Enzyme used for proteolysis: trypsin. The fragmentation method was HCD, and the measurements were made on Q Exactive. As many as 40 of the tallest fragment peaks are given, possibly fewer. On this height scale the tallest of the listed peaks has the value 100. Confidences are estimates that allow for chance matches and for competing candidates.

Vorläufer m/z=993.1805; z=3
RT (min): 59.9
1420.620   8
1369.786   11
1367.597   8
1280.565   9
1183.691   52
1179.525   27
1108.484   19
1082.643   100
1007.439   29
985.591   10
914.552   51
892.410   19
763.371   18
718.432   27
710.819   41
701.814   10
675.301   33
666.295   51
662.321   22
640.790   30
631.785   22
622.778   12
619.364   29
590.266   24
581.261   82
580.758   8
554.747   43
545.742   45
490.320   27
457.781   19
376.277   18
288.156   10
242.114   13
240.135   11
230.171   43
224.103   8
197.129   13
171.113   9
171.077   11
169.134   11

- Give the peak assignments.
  {"int. PV-CO": 169.134, "int. AV": 171.113, "int. PV": 197.129, "whole tag": 230.171, "int. SVT": 288.156, "y1+": 376.277, "y6++": 457.781, "y2+": 490.320, "y3+": 619.364, "b4+": 662.321, "y4+": 718.432, "b5+": 763.371, "b6+": 892.410, "y6+": 914.552, "y7+": 985.591, "b7+": 1007.439, "y8+": 1082.643, "b8+": 1108.484, "b9+": 1179.525, "y9+": 1183.691, "b10+": 1280.565, "b11+": 1367.597, "y11+": 1369.786, "b12-H2O+": 1420.620}

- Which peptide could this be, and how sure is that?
  (tmt)-SESETEDTATSAVASVTPAPVVENK(tmt) (secure)